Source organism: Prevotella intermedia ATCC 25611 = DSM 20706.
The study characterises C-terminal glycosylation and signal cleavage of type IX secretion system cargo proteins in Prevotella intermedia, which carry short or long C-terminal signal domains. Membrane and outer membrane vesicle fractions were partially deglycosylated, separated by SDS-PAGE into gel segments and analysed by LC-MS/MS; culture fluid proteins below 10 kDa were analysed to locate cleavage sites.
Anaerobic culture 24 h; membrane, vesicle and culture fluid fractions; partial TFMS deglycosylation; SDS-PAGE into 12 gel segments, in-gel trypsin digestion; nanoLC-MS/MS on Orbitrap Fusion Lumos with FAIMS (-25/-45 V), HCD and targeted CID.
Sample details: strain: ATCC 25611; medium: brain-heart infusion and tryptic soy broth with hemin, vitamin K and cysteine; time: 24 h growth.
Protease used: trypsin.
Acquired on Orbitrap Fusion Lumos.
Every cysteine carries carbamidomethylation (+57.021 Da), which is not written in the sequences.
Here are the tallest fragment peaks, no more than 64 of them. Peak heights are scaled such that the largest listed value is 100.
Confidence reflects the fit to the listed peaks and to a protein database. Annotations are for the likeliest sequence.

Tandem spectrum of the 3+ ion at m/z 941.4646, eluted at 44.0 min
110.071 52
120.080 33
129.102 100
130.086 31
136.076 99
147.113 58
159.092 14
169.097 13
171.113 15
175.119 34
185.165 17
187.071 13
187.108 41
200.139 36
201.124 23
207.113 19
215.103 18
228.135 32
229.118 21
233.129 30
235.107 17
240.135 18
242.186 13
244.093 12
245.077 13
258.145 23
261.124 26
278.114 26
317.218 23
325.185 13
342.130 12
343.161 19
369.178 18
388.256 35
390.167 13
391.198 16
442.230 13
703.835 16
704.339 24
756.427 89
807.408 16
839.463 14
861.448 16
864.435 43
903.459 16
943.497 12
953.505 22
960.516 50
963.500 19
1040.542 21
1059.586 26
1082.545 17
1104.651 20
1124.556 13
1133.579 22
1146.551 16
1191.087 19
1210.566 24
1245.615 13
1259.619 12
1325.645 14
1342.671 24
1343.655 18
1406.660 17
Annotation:
ion	m/z
y1 +K	147.113
y3 +GL	317.218
y4 +A	388.256
y8	756.427
y9 +M[Oxidation]	903.459
y11 +EN	1146.551
y13 +PY	1406.660
y13++	703.835
b2 +YN	278.114
b3 +L	391.198
b7	861.448
b8 +V	960.516
b9 +V	1059.586
y1-H2O	129.102
y1-NH3	130.086
y2-H2O	242.186
y9-CH4SO	839.463
y10-CH4SO	953.505
y11-CH4SO	1082.545
y12-CH4SO	1245.615
y13-CH4SO	1342.671
b8-NH3	943.497
int(PAA)	240.135
int(DEP)	342.130
int(LDN)	343.161
int(PAAE)	369.178
int(EPY)	390.167
int(LDNV)	442.230
immonium Y	136.076
y13++ isotope	704.339
Possible sequences:
  YNLKLDNVVIDEPYENM[Oxidation]PAAEAGLK, 0.99
Formula: C125H196N30O42S
Monoisotopic mass: 2821.3844 Da
Error: -4.4 ppm
Intensity explained: 53%
Bonds covered: 12 of 24
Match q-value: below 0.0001
Measured neutral mass: 2821.372 Da
Stretches of unproven order: Y1-N2, K4-N7, I10-E12, P13-Y14, E15-N16, P18-E21, G23-L24
Another precursor seems to contribute: SFAHDADLYRNPLLSCVGGGSVNFAR, charge 3, m/z 941.79; its peaks: y1 175.119, b2 235.107, y8 807.408, y9 864.435, y10 963.500, y12 1210.566